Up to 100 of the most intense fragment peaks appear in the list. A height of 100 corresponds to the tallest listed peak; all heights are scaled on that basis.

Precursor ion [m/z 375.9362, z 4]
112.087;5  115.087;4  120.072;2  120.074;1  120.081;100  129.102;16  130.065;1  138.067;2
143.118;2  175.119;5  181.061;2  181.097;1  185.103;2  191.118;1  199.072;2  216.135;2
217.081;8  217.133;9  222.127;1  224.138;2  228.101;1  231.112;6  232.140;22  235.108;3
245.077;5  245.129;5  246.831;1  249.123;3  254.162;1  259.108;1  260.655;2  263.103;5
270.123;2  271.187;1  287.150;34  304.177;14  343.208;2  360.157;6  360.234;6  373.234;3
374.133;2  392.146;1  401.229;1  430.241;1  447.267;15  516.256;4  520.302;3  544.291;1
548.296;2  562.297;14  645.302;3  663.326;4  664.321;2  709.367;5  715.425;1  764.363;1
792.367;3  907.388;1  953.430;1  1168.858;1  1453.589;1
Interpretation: FRPFDEFDSKGR
Match confidence: 0.99
Mods: none | Molecular formula: C68H97N19O20 | Share of listed intensity explained: 82% | Protein match: Uncharacterized protein (LtaPh_3300100, A0A640KW45) | Protein positions: 100-111 | Measured neutral mass: 1499.716 Da
Annotation: [(112.087, "imm R-NH3"), (120.081, "imm F"), (175.119, "y1"), (216.135, "SK internal"), (217.081, "DE-CO internal"), (217.133, "PF-CO internal"), (224.138, "y4++"), (232.140, "y2"), (235.108, "FD-CO internal"), (245.077, "DE internal"), (245.129, "PF internal"), (254.162, "RP internal"), (263.103, "FD internal"), (287.150, "b2-NH3"), (304.177, "b2"), (343.208, "y3-NH3"), (360.157, "PFD internal"), (360.234, "y3"), (373.234, "a3"), (374.133, "FDE-H2O internal"), (392.146, "FDE internal"), (401.229, "b3"), (430.241, "y4-NH3"), (447.267, "y4"), (516.256, "RPFD internal"), (520.302, "a4"), (544.291, "y5-H2O"), (548.296, "b4"), (562.297, "y5"), (663.326, "b5"), (709.367, "y6"), (792.367, "b6"), (953.430, "y8")]

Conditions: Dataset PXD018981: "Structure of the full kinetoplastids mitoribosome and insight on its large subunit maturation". The study's record names Leishmania tarentolae and Trypanosoma cruzi cruzi. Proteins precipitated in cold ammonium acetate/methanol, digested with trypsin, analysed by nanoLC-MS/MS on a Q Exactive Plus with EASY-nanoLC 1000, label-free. Proteins were subjected to digestion with trypsin. Tandem mass spectra were obtained by HCD.